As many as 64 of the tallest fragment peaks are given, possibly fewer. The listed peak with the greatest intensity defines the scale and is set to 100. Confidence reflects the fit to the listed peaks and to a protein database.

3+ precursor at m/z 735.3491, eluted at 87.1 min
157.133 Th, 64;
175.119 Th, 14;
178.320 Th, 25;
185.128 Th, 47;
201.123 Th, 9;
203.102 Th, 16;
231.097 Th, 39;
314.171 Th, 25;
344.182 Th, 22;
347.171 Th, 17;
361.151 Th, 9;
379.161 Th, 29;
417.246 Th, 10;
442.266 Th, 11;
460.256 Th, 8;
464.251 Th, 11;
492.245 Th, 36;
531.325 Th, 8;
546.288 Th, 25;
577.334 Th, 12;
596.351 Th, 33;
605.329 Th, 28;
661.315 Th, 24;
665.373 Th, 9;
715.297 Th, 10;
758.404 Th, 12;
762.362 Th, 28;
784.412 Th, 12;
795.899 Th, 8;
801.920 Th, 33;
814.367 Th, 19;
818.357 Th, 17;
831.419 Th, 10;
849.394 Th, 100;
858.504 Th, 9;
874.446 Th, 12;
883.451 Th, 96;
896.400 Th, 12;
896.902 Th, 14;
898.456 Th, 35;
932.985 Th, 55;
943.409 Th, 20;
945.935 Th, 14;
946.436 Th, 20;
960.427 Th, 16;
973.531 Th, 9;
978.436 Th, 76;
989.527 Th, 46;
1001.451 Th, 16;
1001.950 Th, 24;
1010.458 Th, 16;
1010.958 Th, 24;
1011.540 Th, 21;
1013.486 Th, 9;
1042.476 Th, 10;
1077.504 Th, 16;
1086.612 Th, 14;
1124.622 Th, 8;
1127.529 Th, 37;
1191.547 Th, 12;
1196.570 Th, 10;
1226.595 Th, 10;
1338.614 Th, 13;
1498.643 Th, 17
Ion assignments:
175.119 → y1
417.246 → y3
546.288 → y4
661.315 → y5
762.362 → y6
849.394 → y7
978.436 → y8
1077.504 → y9
1191.547 → y10
1338.614 → y11
1498.643 → y12
818.357 → y13(2+)
896.400 → y15(2+)
945.935 → y16(2+)
1010.458 → y17(2+)
185.128 → b2
314.171 → b3
1013.486 → b9
1127.529 → b10
1226.595 → b11
960.427 → y8-18
1001.451 → y17-18(2+)
1001.950 → y17-17(2+)
157.133 → a2
896.902 → y15(2+)+i
946.436 → y16(2+)+i
1010.958 → y17(2+)+i
Candidate sequences:
- ALEVGVHC(cam)FNVESTDELER (0.99)
Modifications: carbamidomethylation on C8
Mass error: +1.8 ppm
Share of listed intensity explained: 48%
Bonds covered: 15 of 18
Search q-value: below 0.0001
Precursor neutral mass: 2203.025 Da
Residues whose order the peaks leave open: A1-L2, G5-V6, L17-E18

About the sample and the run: Recorded for this sample: organism: Homo sapiens; method: Orbitrap Fusion Lumos, trypsin digest, EThcD. Digestion enzyme: trypsin. Fragmentation type: HCD.